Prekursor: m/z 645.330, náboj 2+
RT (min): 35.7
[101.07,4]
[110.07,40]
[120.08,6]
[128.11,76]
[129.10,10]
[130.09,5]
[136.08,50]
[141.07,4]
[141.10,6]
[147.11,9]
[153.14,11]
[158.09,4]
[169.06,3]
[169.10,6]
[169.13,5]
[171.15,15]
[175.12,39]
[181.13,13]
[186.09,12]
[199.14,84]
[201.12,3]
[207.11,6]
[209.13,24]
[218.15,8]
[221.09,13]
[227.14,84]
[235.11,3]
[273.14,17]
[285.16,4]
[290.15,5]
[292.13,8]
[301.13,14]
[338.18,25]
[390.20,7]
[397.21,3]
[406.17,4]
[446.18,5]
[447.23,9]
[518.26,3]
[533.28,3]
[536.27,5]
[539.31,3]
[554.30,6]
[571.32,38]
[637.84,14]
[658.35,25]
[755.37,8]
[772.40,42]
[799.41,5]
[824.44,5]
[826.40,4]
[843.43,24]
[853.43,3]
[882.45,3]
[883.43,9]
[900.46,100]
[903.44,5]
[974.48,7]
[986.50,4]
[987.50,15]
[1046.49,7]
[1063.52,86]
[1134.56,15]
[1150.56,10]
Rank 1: [Acetyl]-LAYGANSPALDR
Reliability: 85%
Alternative assignments: something else (prob. 15%)
Mods: acetylation on the N-terminus; Monoisotopic mass: 1288.6412 Da; Matched intensity: 74%; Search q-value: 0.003; From protein: Aspartate aminotransferase (FUG_LOCUS296850, A0A4U9FAG3); Observed mass: 1288.645 Da; Order not fixed by the main ion series: P8-L10
Fragment ions: 128.11 -> a_1 | 136.08 -> imm(Y) | 141.10 -> internal PA-CO | 158.09 -> y_1-NH3 | 169.10 -> internal PA | 175.12 -> y_1 | 186.09 -> internal AN | 199.14 -> a_2 | 207.11 -> internal AY-CO | 209.13 -> b_2-H2O | 221.09 -> internal YG | 227.14 -> b_2 | 235.11 -> internal AY | 290.15 -> y_2 | 292.13 -> internal AYG | 390.20 -> b_3 | 397.21 -> internal PALD | 406.17 -> internal YGAN | 518.26 -> b_5 | 554.30 -> y_5-NH3 | 571.32 -> y_5 | 658.35 -> y_6 | 755.37 -> y_7-NH3 | 772.40 -> y_7 | 826.40 -> y_8-NH3 | 843.43 -> y_8 | 882.45 -> y_9-H2O | 883.43 -> y_9-NH3 | 900.46 -> y_9 | 1046.49 -> y_10-NH3 | 1063.52 -> y_10 | 1134.56 -> y_11

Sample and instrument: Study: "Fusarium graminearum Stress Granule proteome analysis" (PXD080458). The biological source of the sample is Fusarium graminearum. Digestion was done with trypsin. MS instrument: Q Exactive.